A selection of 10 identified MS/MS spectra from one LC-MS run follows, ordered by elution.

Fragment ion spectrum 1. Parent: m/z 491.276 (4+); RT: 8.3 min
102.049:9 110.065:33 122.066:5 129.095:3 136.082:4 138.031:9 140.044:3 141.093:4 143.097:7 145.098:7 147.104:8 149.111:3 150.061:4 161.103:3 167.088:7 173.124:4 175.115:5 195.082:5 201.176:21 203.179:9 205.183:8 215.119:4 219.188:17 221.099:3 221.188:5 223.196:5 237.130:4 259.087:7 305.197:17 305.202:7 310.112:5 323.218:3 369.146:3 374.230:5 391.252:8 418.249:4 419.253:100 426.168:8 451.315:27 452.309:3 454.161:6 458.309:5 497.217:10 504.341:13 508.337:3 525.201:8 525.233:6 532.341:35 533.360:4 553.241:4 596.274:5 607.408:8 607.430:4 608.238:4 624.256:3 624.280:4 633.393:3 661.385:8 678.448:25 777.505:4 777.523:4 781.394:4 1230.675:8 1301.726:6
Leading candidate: [+304.2054]-NLEAGSDGHVAGVK[+304.2054]
Chance of being right: 99%
Matched intensity: 42% | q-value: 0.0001 | Neutral mass: 1961.075 Da
Explained peaks:
451.315 → y1
607.408 → y3
678.448 → y4
777.505 → y5
1230.675 → y10
1301.726 → y11
419.253 → b1
532.341 → b2
661.385 → b3
533.360 → y2-17
504.341 → a2
633.393 → a3
310.112 → int DGH

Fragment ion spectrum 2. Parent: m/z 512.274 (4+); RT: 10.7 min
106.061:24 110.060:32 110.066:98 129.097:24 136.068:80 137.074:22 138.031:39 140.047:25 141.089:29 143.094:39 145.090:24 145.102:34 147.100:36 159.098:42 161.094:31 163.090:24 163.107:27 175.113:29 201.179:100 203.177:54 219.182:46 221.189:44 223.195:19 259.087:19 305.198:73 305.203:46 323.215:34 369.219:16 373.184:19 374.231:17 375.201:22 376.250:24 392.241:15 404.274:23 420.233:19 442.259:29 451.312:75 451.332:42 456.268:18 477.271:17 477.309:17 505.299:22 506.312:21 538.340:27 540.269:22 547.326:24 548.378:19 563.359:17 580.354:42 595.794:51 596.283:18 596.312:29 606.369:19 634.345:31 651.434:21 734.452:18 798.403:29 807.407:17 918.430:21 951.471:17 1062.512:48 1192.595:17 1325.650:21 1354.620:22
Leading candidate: [+304.2054]-AEEYHQQYLEK[+304.2054]
Chance of being right: 90%
Matched intensity: 15% | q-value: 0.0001 | Neutral mass: 2045.067 Da
Explained peaks:
451.312 → y1
580.354 → y2
376.250 → b1
505.299 → b2
634.345 → b3
1062.512 → b6
595.794 → b7(2+)

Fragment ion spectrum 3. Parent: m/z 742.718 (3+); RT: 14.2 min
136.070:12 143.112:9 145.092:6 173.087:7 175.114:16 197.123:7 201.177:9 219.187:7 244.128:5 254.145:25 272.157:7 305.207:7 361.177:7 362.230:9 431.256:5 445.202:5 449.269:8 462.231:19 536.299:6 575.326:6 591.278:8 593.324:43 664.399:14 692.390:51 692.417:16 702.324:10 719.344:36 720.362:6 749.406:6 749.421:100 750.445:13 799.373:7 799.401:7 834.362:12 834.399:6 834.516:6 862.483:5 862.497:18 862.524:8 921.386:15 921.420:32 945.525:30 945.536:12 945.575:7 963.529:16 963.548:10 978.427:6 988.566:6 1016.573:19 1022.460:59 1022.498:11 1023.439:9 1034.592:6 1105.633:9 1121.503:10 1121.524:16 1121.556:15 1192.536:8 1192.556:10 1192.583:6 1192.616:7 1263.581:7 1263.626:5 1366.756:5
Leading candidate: [+304.2054]-GSSGVGLTAAVTSDQETGER
Chance of being right: 99%
Matched intensity: 39% | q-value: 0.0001 | Neutral mass: 2225.132 Da
Explained peaks:
361.177 → y3
462.231 → y4
591.278 → y5
719.344 → y6
834.362 → y7
921.386 → y8
1121.503 → y10
1192.536 → y11
1263.581 → y12
362.230 → b1
449.269 → b2
536.299 → b3
593.324 → b4
692.390 → b5
749.406 → b6
862.497 → b7
963.548 → b8
1034.592 → b9
1105.633 → b10
445.202 → y4-17
431.256 → b2-18
945.536 → b8-18
1016.573 → b9-18
664.399 → a5
244.128 → int SGV

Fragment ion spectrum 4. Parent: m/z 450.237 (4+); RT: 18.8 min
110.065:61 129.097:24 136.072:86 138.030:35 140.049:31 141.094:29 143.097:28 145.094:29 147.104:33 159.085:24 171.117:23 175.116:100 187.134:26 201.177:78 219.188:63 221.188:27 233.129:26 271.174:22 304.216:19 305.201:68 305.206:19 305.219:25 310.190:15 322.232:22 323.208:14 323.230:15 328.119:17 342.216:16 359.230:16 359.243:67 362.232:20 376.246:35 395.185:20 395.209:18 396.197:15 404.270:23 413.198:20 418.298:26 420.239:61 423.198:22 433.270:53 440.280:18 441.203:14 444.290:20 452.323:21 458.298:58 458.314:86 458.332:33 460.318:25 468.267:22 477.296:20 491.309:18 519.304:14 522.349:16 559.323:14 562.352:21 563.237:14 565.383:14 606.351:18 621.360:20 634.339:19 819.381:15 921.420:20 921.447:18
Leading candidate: [+304.2054]-QYAAQLQQMC[+57.0215]PR
Chance of being right: 90%
Matched intensity: 9% | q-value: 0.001 | Neutral mass: 1796.919 Da
Explained peaks:
175.116 → y1
563.237 → y4
433.270 → b1

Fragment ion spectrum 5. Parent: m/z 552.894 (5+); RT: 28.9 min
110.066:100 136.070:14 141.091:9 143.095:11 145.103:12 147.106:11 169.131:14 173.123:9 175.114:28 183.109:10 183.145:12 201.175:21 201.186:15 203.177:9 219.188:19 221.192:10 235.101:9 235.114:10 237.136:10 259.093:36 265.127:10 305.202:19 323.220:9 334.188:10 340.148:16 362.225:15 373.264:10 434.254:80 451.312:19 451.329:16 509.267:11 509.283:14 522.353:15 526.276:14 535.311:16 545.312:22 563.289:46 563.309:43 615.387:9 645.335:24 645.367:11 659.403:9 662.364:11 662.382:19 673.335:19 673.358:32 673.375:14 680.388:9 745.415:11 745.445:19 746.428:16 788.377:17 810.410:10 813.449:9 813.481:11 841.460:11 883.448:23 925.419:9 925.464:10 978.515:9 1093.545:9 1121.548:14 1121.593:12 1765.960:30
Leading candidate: [+304.2054]-EEVPVHPIYRDPVHDFGFFR
Chance of being right: 90%
Matched intensity: 26% | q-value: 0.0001 | Neutral mass: 2759.434 Da
Explained peaks:
526.276 → y4
673.335 → y5
788.377 → y6
925.419 → y7
1121.548 → y9
883.448 → y14(2+)
434.254 → b1
563.289 → b2
662.364 → b3
978.515 → b14-17(2+)
535.311 → a2
334.188 → int PVH
645.335 → int PIYRD

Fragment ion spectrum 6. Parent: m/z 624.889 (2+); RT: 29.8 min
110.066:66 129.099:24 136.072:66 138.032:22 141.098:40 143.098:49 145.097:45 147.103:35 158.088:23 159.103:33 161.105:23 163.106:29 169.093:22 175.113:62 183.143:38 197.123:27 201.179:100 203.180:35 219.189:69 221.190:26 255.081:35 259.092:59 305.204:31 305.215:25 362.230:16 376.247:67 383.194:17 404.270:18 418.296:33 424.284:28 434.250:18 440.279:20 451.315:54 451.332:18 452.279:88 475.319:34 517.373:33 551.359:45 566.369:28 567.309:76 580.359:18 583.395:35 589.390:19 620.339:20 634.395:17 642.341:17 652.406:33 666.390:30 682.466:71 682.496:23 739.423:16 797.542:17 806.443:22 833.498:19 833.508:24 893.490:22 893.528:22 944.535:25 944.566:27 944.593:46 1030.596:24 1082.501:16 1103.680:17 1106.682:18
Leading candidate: [+304.2054]-FDVPVVLR
Chance of being right: 90%
Matched intensity: 18% | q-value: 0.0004 | Neutral mass: 1247.763 Da
Explained peaks:
583.395 → y5
682.466 → y6
452.279 → b1
567.309 → b2
666.390 → b3
566.369 → y5-17
424.284 → a1
305.215 → cleaved tag

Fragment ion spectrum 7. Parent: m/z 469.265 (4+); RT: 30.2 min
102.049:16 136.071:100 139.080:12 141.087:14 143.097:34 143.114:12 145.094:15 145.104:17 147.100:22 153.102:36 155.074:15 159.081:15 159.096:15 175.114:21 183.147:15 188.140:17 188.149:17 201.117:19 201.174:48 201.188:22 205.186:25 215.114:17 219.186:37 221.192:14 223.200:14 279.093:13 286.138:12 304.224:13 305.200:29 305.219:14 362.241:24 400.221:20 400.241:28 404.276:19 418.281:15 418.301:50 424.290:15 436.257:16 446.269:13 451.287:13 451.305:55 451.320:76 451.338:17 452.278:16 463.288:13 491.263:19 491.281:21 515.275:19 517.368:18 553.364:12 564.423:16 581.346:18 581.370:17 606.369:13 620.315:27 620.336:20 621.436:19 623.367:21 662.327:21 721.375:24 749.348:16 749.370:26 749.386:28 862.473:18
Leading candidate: [+304.2054]-GEEELYDLGLK[+304.2054]
Chance of being right: 90%
Matched intensity: 16% | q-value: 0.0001 | Neutral mass: 1873.031 Da
Explained peaks:
451.320 → y1
621.436 → y3
362.241 → b1
491.281 → b2
620.315 → b3
749.370 → b4
463.288 → a2
721.375 → a4

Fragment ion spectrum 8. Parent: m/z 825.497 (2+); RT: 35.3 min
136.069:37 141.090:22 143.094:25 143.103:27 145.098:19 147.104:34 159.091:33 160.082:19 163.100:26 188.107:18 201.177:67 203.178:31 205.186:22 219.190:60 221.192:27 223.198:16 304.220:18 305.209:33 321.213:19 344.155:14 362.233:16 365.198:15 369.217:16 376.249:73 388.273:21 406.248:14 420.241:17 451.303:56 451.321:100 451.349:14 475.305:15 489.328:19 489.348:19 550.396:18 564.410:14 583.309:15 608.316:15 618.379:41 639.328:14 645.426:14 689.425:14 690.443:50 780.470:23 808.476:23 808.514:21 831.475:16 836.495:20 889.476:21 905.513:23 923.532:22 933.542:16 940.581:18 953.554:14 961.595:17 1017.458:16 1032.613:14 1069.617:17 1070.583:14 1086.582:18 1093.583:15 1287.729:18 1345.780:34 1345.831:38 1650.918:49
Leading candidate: [+304.2054]-AIEAFSYLK[+304.2054]
Chance of being right: 99%
Matched intensity: 22% | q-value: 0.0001 | Neutral mass: 1648.979 Da
Explained peaks:
451.321 → y1
564.410 → y2
1032.613 → y6
376.249 → b1
489.328 → b2
618.379 → b3
689.425 → b4
836.495 → b5
923.532 → b6
1086.582 → b7
905.513 → b6-18

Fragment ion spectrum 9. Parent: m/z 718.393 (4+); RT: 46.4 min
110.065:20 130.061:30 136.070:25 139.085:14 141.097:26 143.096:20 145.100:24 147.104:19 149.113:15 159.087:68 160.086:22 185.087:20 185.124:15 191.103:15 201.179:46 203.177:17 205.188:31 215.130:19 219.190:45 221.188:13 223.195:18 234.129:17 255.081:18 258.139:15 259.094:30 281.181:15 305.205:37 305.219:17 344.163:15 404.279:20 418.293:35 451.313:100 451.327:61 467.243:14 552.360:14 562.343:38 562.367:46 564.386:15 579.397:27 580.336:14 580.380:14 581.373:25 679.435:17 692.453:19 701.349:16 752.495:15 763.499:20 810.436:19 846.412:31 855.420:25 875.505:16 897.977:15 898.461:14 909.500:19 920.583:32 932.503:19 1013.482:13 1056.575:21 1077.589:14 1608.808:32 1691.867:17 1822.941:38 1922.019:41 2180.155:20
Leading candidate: [+304.2054]-IYDNVFDANHDTLVWALQK[+304.2054]
Chance of being right: 90%
Matched intensity: 22% | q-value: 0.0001 | Neutral mass: 2869.543 Da
Explained peaks:
451.313 → y1
692.453 → y3
763.499 → y4
581.373 → y7(2+)
418.293 → b1
810.436 → b4
909.500 → b5
1056.575 → b6
855.420 → b12(2+)
562.343 → y2-17
846.412 → b12-18(2+)

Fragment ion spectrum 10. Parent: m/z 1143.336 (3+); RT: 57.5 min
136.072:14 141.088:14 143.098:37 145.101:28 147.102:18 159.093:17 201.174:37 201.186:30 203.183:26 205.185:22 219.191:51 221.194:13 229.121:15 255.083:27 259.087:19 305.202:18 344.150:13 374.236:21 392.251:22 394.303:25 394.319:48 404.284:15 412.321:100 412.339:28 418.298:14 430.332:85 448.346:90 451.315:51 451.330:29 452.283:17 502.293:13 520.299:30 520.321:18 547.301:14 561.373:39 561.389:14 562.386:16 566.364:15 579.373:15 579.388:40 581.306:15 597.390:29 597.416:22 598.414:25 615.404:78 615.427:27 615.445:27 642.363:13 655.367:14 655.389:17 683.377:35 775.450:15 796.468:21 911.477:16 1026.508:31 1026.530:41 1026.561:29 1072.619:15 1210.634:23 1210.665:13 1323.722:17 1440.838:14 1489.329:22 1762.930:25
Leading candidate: [+304.2054]-SQYLDDIAILTGGTVIREEVGLTLDK[+304.2054]
Chance of being right: 90%
Matched intensity: 17% | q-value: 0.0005 | Neutral mass: 3426.986 Da
Explained peaks:
451.315 → y1
392.251 → b1
520.299 → b2
683.377 → b3
796.468 → b4
911.477 → b5
1026.508 → b6
1210.634 → b8
1323.722 → b9
1489.329 → b25(2+)
502.293 → b2-18
655.367 → a3

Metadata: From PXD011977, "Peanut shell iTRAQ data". Species sampled: Arachis hypogaea. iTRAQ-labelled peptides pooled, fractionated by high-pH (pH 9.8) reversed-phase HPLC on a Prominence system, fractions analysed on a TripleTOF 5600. Sample details: run type: fraction series; material: shell; extract: high-pH reversed-phase peptide fraction; itraq channels: mixed treatment conditions. The proteins had been digested by trypsin. Instrument for these spectra: TripleTOF 5600.